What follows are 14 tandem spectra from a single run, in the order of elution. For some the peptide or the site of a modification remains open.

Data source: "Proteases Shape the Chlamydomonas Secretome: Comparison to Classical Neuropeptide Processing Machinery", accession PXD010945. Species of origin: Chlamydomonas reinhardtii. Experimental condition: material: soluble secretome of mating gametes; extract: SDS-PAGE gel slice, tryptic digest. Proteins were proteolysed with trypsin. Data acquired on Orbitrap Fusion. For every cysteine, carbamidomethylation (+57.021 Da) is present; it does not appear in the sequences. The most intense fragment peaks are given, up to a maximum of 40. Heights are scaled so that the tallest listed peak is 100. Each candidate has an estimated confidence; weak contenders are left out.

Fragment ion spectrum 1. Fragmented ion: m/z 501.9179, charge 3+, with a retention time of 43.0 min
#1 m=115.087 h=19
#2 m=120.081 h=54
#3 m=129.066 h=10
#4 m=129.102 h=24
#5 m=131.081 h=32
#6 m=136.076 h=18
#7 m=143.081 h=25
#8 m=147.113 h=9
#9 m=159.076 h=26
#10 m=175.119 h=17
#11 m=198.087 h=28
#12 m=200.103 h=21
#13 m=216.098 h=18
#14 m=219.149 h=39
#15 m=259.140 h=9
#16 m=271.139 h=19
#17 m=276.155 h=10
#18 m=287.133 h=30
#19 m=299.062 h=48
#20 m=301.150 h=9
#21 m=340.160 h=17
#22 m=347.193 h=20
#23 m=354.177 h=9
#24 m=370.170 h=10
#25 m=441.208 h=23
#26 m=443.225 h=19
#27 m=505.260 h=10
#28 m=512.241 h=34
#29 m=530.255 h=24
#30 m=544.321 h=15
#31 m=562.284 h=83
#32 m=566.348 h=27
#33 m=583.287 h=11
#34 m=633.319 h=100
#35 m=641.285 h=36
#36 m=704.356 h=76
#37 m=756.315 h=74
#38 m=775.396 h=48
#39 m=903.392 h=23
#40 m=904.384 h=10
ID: ASGAATAAQAAAGSAAEK
Conf.: 0.99
Other contenders: -
Calculated monoisotopic mass: 1502.7325 Da; Matched intensity: 67%; Protein: SMP-LTD domain-containing protein (CHLRE_01g044600v5, A0A2K3E7M7); Species: Chlamydomonas reinhardtii; Precursor neutral mass: 1502.732 Da
Assignments:
#1 m=115.087 h=19 = int. AA-CO
#2 m=120.081 h=54 = unassigned
#3 m=129.066 h=10 = int. GA
#4 m=129.102 h=24 = y_1-H2O
#5 m=131.081 h=32 = a_2
#6 m=136.076 h=18 = unassigned
#7 m=143.081 h=25 = int. AA
#8 m=147.113 h=9 = y_1
#9 m=159.076 h=26 = b_2
#10 m=175.119 h=17 = unassigned
#11 m=198.087 h=28 = b_3-H2O
#12 m=200.103 h=21 = int. AQ
#13 m=216.098 h=18 = b_3
#14 m=219.149 h=39 = unassigned
#15 m=259.140 h=9 = a_4
#16 m=271.139 h=19 = int. AAQ
#17 m=276.155 h=10 = y_2
#18 m=287.133 h=30 = b_4
#19 m=299.062 h=48 = unassigned
#20 m=301.150 h=9 = int. GAAT
#21 m=340.160 h=17 = b_5-H2O
#22 m=347.193 h=20 = y_3
#23 m=354.177 h=9 = unassigned
#24 m=370.170 h=10 = unassigned
#25 m=441.208 h=23 = b_6-H2O
#26 m=443.225 h=19 = y_10-H2O^2+
#27 m=505.260 h=10 = y_5
#28 m=512.241 h=34 = b_7-H2O
#29 m=530.255 h=24 = b_7
#30 m=544.321 h=15 = unassigned
#31 m=562.284 h=83 = y_6
#32 m=566.348 h=27 = unassigned
#33 m=583.287 h=11 = b_8-H2O
#34 m=633.319 h=100 = y_7
#35 m=641.285 h=36 = unassigned
#36 m=704.356 h=76 = y_8
#37 m=756.315 h=74 = unassigned
#38 m=775.396 h=48 = y_9
#39 m=903.392 h=23 = unassigned
#40 m=904.384 h=10 = unassigned

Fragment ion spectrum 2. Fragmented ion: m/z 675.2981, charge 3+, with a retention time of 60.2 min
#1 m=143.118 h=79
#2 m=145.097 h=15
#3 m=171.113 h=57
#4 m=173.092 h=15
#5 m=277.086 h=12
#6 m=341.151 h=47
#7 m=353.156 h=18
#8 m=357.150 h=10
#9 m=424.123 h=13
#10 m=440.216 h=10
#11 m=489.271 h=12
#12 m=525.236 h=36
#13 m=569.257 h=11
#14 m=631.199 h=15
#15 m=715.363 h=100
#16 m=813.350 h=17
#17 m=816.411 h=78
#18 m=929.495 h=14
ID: AVEQDEM(ox)M(ox)ELTPENVEK
Conf.: 0.90
Other contenders: -
Calculated monoisotopic mass: 2022.8762 Da; Matched intensity: 75%; Protein: NIF system FeS cluster assembly NifU C-terminal domain-containing protein (CHLRE_18g748447v5, A0A2K3CNI1); Species: Chlamydomonas reinhardtii; Precursor neutral mass: 2022.872 Da
Assignments:
#1 m=143.118 h=79 = a_2
#2 m=145.097 h=15 = unassigned
#3 m=171.113 h=57 = b_2
#4 m=173.092 h=15 = unassigned
#5 m=277.086 h=12 = int. EM(ox)
#6 m=341.151 h=47 = unassigned
#7 m=353.156 h=18 = unassigned
#8 m=357.150 h=10 = unassigned
#9 m=424.123 h=13 = int. EM(ox)M(ox)
#10 m=440.216 h=10 = int. PENV
#11 m=489.271 h=12 = y_4
#12 m=525.236 h=36 = b_5-H2O
#13 m=569.257 h=11 = int. PENVE
#14 m=631.199 h=15 = unassigned
#15 m=715.363 h=100 = y_6
#16 m=813.350 h=17 = unassigned
#17 m=816.411 h=78 = y_7
#18 m=929.495 h=14 = y_8

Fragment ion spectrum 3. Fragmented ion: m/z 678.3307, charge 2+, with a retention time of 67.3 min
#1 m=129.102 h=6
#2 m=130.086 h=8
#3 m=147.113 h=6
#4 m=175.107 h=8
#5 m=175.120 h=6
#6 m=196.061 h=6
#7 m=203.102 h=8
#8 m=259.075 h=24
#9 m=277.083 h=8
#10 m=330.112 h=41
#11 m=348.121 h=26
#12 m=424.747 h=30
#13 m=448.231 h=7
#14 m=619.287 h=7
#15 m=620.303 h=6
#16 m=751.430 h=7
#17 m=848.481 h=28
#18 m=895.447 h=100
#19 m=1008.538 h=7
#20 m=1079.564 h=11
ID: EM(ox)ALPVNWSHR
Conf.: 0.90
Other contenders: -
Calculated monoisotopic mass: 1354.6452 Da; Matched intensity: 65%; Protein: Flagellar radial spoke protein 6 (RSP6, Q01657); Species: Chlamydomonas reinhardtii; Precursor neutral mass: 1354.647 Da
Assignments:
#1 m=129.102 h=6 = unassigned
#2 m=130.086 h=8 = unassigned
#3 m=147.113 h=6 = unassigned
#4 m=175.107 h=8 = unassigned
#5 m=175.120 h=6 = y_1
#6 m=196.061 h=6 = unassigned
#7 m=203.102 h=8 = unassigned
#8 m=259.075 h=24 = b_2-H2O
#9 m=277.083 h=8 = b_2
#10 m=330.112 h=41 = b_3-H2O
#11 m=348.121 h=26 = b_3
#12 m=424.747 h=30 = unassigned
#13 m=448.231 h=7 = y_7^2+
#14 m=619.287 h=7 = unassigned
#15 m=620.303 h=6 = unassigned
#16 m=751.430 h=7 = unassigned
#17 m=848.481 h=28 = unassigned
#18 m=895.447 h=100 = y_7
#19 m=1008.538 h=7 = y_8
#20 m=1079.564 h=11 = y_9

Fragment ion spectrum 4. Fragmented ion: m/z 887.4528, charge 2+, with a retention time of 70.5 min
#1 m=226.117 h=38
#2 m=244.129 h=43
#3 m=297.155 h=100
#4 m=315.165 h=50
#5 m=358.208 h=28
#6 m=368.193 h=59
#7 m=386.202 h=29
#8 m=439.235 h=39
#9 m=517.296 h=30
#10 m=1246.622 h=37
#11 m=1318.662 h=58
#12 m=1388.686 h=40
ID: AATAAAADTQAATAAAADIK
Conf.: 0.90
Other contenders: -
Calculated monoisotopic mass: 1772.8905 Da; Matched intensity: 82%; Protein: Uncharacterized protein (CHLRE_03g145647v5, A0A2K3DVC5); Species: Chlamydomonas reinhardtii; Precursor neutral mass: 1772.891 Da
Assignments:
#1 m=226.117 h=38 = b_3-H2O
#2 m=244.129 h=43 = b_3
#3 m=297.155 h=100 = b_4-H2O
#4 m=315.165 h=50 = b_4
#5 m=358.208 h=28 = a_5
#6 m=368.193 h=59 = b_5-H2O
#7 m=386.202 h=29 = b_5
#8 m=439.235 h=39 = unassigned
#9 m=517.296 h=30 = y_5
#10 m=1246.622 h=37 = y_13
#11 m=1318.662 h=58 = unassigned
#12 m=1388.686 h=40 = y_15

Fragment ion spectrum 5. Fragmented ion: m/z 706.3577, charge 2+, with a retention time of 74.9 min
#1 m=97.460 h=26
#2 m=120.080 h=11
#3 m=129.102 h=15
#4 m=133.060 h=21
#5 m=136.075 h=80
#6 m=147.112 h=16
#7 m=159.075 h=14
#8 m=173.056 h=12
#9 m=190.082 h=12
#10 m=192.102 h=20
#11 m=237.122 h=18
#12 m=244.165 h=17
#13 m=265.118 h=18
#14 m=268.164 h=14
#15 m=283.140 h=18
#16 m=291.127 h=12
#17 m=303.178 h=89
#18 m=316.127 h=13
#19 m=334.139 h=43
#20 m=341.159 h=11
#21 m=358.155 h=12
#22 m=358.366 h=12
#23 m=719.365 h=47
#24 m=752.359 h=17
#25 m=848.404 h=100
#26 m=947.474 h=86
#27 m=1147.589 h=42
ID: YTSLVESTIDQR
Conf.: 0.90
Other contenders: -
Calculated monoisotopic mass: 1410.6991 Da; Matched intensity: 66%; Protein: ADP-ribosylation factor-like protein 2-binding protein (CHLRE_19g751247v5, A0A2K3CNH1); Species: Chlamydomonas reinhardtii; Precursor neutral mass: 1410.701 Da
Assignments:
#1 m=97.460 h=26 = unassigned
#2 m=120.080 h=11 = unassigned
#3 m=129.102 h=15 = unassigned
#4 m=133.060 h=21 = unassigned
#5 m=136.075 h=80 = imm Y
#6 m=147.112 h=16 = unassigned
#7 m=159.075 h=14 = unassigned
#8 m=173.056 h=12 = unassigned
#9 m=190.082 h=12 = unassigned
#10 m=192.102 h=20 = unassigned
#11 m=237.122 h=18 = a_2
#12 m=244.165 h=17 = unassigned
#13 m=265.118 h=18 = b_2
#14 m=268.164 h=14 = unassigned
#15 m=283.140 h=18 = unassigned
#16 m=291.127 h=12 = unassigned
#17 m=303.178 h=89 = y_2
#18 m=316.127 h=13 = unassigned
#19 m=334.139 h=43 = b_3-H2O
#20 m=341.159 h=11 = unassigned
#21 m=358.155 h=12 = unassigned
#22 m=358.366 h=12 = unassigned
#23 m=719.365 h=47 = y_6
#24 m=752.359 h=17 = unassigned
#25 m=848.404 h=100 = y_7
#26 m=947.474 h=86 = y_8
#27 m=1147.589 h=42 = y_10

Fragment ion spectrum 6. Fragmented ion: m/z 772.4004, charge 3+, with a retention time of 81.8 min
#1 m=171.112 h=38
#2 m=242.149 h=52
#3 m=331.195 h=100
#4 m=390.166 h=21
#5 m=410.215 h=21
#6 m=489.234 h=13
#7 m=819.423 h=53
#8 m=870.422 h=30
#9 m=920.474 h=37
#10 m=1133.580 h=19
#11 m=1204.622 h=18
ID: VAAVGGGTGEALQAGGVTPEYVPSK
Conf.: 0.90
Other contenders: -
Calculated monoisotopic mass: 2314.1805 Da; Matched intensity: 100%; Protein: Uroporphyrinogen-III synthase (CHLRE_09g409100v5, A0A2K3DFI1); Species: Chlamydomonas reinhardtii; Precursor neutral mass: 2314.179 Da
Assignments:
#1 m=171.112 h=38 = b_2
#2 m=242.149 h=52 = b_3
#3 m=331.195 h=100 = y_3
#4 m=390.166 h=21 = int. PEY
#5 m=410.215 h=21 = y_7^2+
#6 m=489.234 h=13 = int. PEYV
#7 m=819.423 h=53 = y_7
#8 m=870.422 h=30 = b_11
#9 m=920.474 h=37 = y_8
#10 m=1133.580 h=19 = y_11
#11 m=1204.622 h=18 = y_12

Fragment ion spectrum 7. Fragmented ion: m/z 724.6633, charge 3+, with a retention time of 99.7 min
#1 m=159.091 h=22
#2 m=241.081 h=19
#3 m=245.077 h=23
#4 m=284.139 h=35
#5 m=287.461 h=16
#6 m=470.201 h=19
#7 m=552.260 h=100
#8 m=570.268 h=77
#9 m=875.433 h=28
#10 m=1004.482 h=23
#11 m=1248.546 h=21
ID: HM(ox)ALTPWADEEEIEEEVK
Conf.: 0.60
Other contenders: -
Precursor neutral mass: 2170.968 Da
Assignments:
#1 m=159.091 h=22 = imm W
#2 m=241.081 h=19 = unassigned
#3 m=245.077 h=23 = int. DE
#4 m=284.139 h=35 = int. PW
#5 m=287.461 h=16 = unassigned
#6 m=470.201 h=19 = int. PWAD
#7 m=552.260 h=100 = b_5-H2O
#8 m=570.268 h=77 = b_5
#9 m=875.433 h=28 = y_7
#10 m=1004.482 h=23 = y_8
#11 m=1248.546 h=21 = y_10

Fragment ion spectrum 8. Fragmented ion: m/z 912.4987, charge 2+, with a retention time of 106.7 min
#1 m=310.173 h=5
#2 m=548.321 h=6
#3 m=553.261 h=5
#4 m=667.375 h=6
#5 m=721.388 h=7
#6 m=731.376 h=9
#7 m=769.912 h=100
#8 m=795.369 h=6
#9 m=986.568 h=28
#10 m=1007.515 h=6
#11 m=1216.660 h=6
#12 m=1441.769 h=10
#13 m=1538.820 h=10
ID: TALPPQTEPEVLPYLR
Conf.: 0.90
Other contenders: -
Calculated monoisotopic mass: 1822.9829 Da; Matched intensity: 85%; Protein: Fumarylacetoacetase (CHLRE_17g732802v5, A0A2K3CR34); Species: Chlamydomonas reinhardtii; Precursor neutral mass: 1822.983 Da
Assignments:
#1 m=310.173 h=5 = unassigned
#2 m=548.321 h=6 = y_4
#3 m=553.261 h=5 = int. PPQTE
#4 m=667.375 h=6 = unassigned
#5 m=721.388 h=7 = y_12^2+
#6 m=731.376 h=9 = unassigned
#7 m=769.912 h=100 = y_13^2+
#8 m=795.369 h=6 = unassigned
#9 m=986.568 h=28 = y_8
#10 m=1007.515 h=6 = unassigned
#11 m=1216.660 h=6 = y_10
#12 m=1441.769 h=10 = y_12
#13 m=1538.820 h=10 = y_13

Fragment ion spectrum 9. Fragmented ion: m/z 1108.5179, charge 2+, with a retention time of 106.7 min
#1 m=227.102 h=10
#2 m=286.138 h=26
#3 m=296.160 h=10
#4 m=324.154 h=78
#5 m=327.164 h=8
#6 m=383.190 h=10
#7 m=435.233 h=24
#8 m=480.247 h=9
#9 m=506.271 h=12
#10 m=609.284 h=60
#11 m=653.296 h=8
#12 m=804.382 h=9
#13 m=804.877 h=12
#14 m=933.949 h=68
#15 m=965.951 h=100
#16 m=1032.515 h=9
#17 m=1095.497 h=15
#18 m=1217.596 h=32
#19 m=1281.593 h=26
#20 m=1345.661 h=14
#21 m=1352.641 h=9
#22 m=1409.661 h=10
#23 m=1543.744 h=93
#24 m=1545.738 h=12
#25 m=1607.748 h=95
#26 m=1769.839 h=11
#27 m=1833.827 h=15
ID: IGDPPEPTGAWAEEIM(ox)APYR
Conf.: 0.99
Other contenders: -
Calculated monoisotopic mass: 2215.0256 Da; Matched intensity: 96%; Protein: DJ-1/PfpI domain-containing protein (CHLRE_01g004950v5, A8JFZ4); Species: Chlamydomonas reinhardtii; Precursor neutral mass: 2215.021 Da
Assignments:
#1 m=227.102 h=10 = int. PE
#2 m=286.138 h=26 = b_3
#3 m=296.160 h=10 = unassigned
#4 m=324.154 h=78 = int. PPE
#5 m=327.164 h=8 = int. PTGA
#6 m=383.190 h=10 = b_4
#7 m=435.233 h=24 = y_3
#8 m=480.247 h=9 = b_5
#9 m=506.271 h=12 = y_4
#10 m=609.284 h=60 = b_6
#11 m=653.296 h=8 = y_5
#12 m=804.382 h=9 = y_14^2+
#13 m=804.877 h=12 = y_14^2+ 13C
#14 m=933.949 h=68 = y_17-CH4SO^2+
#15 m=965.951 h=100 = y_17^2+
#16 m=1032.515 h=9 = unassigned
#17 m=1095.497 h=15 = y_9
#18 m=1217.596 h=32 = y_10-CH4SO
#19 m=1281.593 h=26 = y_10
#20 m=1345.661 h=14 = unassigned
#21 m=1352.641 h=9 = y_11
#22 m=1409.661 h=10 = y_12
#23 m=1543.744 h=93 = y_14-CH4SO
#24 m=1545.738 h=12 = b_15-H2O
#25 m=1607.748 h=95 = y_14
#26 m=1769.839 h=11 = y_16-CH4SO
#27 m=1833.827 h=15 = y_16

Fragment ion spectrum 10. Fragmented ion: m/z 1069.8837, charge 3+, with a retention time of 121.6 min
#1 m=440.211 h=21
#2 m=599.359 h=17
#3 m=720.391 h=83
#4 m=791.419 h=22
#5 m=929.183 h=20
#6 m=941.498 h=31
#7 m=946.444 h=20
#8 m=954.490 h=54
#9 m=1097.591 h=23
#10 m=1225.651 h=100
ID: LRAETALADGVQPNLDVGNGYVYAPELSFK
Conf.: 0.60
Other contenders: -
Precursor neutral mass: 3206.629 Da
Assignments:
#1 m=440.211 h=21 = int. PNLD
#2 m=599.359 h=17 = unassigned
#3 m=720.391 h=83 = y_6
#4 m=791.419 h=22 = y_7
#5 m=929.183 h=20 = unassigned
#6 m=941.498 h=31 = b_9
#7 m=946.444 h=20 = unassigned
#8 m=954.490 h=54 = y_8
#9 m=1097.591 h=23 = b_11
#10 m=1225.651 h=100 = b_12

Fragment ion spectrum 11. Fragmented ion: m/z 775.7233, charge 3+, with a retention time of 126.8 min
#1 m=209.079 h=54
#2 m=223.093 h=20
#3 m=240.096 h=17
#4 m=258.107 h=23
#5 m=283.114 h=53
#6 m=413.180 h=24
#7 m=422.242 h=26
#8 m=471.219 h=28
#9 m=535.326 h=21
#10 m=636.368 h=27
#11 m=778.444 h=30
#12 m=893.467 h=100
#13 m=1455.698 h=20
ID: EQLSEAVIGYDNLDAATLFQK
Conf.: 0.90
Other contenders: -
Calculated monoisotopic mass: 2324.1536 Da; Matched intensity: 59%; Protein: Glycerol-3-phosphate dehydrogenase [NAD(+)] (CHLRE_10g421700v5, A0A2K3D977); Species: Chlamydomonas reinhardtii; Precursor neutral mass: 2324.148 Da
Assignments:
#1 m=209.079 h=54 = unassigned
#2 m=223.093 h=20 = unassigned
#3 m=240.096 h=17 = b_2-H2O
#4 m=258.107 h=23 = b_2
#5 m=283.114 h=53 = unassigned
#6 m=413.180 h=24 = unassigned
#7 m=422.242 h=26 = y_3
#8 m=471.219 h=28 = unassigned
#9 m=535.326 h=21 = y_4
#10 m=636.368 h=27 = y_5
#11 m=778.444 h=30 = y_7
#12 m=893.467 h=100 = y_8
#13 m=1455.698 h=20 = y_13

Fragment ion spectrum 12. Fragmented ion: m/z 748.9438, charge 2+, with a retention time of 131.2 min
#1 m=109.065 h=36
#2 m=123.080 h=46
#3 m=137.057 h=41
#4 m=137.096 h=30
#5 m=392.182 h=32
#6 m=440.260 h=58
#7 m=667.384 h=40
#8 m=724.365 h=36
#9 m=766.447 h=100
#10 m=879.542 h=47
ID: LYDLLLVNLPPAR
Conf.: 0.90
Other contenders: -
Calculated monoisotopic mass: 1495.8762 Da; Matched intensity: 60%; Protein: Protein kinase domain-containing protein (CHLRE_14g630750v5, A0A2K3CYN4); Species: Chlamydomonas reinhardtii; Precursor neutral mass: 1495.873 Da
Assignments:
#1 m=109.065 h=36 = unassigned
#2 m=123.080 h=46 = unassigned
#3 m=137.057 h=41 = unassigned
#4 m=137.096 h=30 = unassigned
#5 m=392.182 h=32 = b_3
#6 m=440.260 h=58 = y_4
#7 m=667.384 h=40 = y_6
#8 m=724.365 h=36 = unassigned
#9 m=766.447 h=100 = y_7
#10 m=879.542 h=47 = y_8

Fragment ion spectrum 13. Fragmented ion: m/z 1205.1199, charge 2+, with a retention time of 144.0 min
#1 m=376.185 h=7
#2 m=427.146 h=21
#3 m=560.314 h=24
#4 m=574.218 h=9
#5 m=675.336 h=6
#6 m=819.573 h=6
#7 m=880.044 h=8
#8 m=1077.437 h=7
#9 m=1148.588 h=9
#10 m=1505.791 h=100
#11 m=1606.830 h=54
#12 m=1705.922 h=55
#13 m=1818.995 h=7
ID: QEADFIVTPLFTTAVTDASGVAR
Conf.: 0.90
Other contenders: -
Calculated monoisotopic mass: 2408.2224 Da; Matched intensity: 93%; Protein: Alpha-2-macroglobulin domain-containing protein (CHLRE_16g677205v5, A0A2K3CVV5); Species: Chlamydomonas reinhardtii; Precursor neutral mass: 2408.225 Da
Assignments:
#1 m=376.185 h=7 = int. DFI
#2 m=427.146 h=21 = b_4-NH3
#3 m=560.314 h=24 = y_6
#4 m=574.218 h=9 = b_5-NH3
#5 m=675.336 h=6 = y_7
#6 m=819.573 h=6 = unassigned
#7 m=880.044 h=8 = unassigned
#8 m=1077.437 h=7 = unassigned
#9 m=1148.588 h=9 = y_12
#10 m=1505.791 h=100 = y_15
#11 m=1606.830 h=54 = y_16
#12 m=1705.922 h=55 = y_17
#13 m=1818.995 h=7 = y_18

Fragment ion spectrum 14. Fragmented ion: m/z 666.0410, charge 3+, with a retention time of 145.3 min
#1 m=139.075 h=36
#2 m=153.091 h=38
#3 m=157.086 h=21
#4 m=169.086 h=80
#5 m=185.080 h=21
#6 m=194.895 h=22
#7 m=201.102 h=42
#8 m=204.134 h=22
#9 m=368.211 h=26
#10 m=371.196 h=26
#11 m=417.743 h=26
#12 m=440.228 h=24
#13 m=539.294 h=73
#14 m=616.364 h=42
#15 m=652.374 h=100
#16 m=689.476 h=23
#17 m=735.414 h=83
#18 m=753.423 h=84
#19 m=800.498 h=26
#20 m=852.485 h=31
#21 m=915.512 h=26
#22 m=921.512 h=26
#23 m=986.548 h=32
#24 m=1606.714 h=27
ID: RAPDVLTVSAADALALLDGK
Conf.: 0.99
Other contenders: -
Calculated monoisotopic mass: 1995.1001 Da; Matched intensity: 65%; Protein: Uncharacterized protein (CHLRE_01g028850v5, A8HQC6); Species: Chlamydomonas reinhardtii; Precursor neutral mass: 1995.101 Da
Assignments:
#1 m=139.075 h=36 = unassigned
#2 m=153.091 h=38 = unassigned
#3 m=157.086 h=21 = unassigned
#4 m=169.086 h=80 = unassigned
#5 m=185.080 h=21 = unassigned
#6 m=194.895 h=22 = unassigned
#7 m=201.102 h=42 = unassigned
#8 m=204.134 h=22 = y_2
#9 m=368.211 h=26 = b_7-H2O^2+
#10 m=371.196 h=26 = unassigned
#11 m=417.743 h=26 = b_8-H2O^2+
#12 m=440.228 h=24 = b_4
#13 m=539.294 h=73 = b_5
#14 m=616.364 h=42 = y_6
#15 m=652.374 h=100 = b_6
#16 m=689.476 h=23 = unassigned
#17 m=735.414 h=83 = b_7-H2O
#18 m=753.423 h=84 = b_7
#19 m=800.498 h=26 = y_8
#20 m=852.485 h=31 = b_8
#21 m=915.512 h=26 = y_9
#22 m=921.512 h=26 = b_9-H2O
#23 m=986.548 h=32 = y_10
#24 m=1606.714 h=27 = unassigned